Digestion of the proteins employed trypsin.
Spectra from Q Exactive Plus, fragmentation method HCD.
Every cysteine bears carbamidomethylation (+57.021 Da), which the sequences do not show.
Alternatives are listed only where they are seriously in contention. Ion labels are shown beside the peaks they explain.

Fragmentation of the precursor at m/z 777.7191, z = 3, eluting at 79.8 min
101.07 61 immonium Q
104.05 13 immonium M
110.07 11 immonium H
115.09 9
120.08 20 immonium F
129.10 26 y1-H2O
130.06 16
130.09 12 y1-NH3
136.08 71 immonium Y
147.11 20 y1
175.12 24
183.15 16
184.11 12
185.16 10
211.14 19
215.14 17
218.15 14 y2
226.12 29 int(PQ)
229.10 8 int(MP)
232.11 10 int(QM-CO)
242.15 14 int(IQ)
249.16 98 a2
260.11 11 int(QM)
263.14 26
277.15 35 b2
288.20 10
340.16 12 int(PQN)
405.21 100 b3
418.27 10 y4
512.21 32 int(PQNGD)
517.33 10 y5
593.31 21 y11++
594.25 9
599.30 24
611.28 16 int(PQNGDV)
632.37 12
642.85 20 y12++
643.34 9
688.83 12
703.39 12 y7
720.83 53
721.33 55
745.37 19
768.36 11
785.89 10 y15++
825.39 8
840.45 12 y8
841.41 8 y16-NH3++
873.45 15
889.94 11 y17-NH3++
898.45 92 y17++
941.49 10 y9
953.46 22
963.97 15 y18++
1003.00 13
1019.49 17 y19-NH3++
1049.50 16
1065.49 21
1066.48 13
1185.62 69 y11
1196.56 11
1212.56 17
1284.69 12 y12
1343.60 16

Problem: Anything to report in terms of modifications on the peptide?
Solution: No, nothing to report.

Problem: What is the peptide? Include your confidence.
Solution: YIQMPQNGDVPFTHADVSLAK
Confidence: near certain, 99%

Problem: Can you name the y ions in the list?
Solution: y1, y2, y4, y5, y7, y8, y9, y11, y12, y15, y17 and y18.

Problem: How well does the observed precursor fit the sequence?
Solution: The m/z should be 777.7194 in theory, so the error is -0.4 ppm.

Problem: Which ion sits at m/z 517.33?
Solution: The ion observed at m/z 517.33 is y5. It represents the last 5 residues (VSLAK), charge 1+.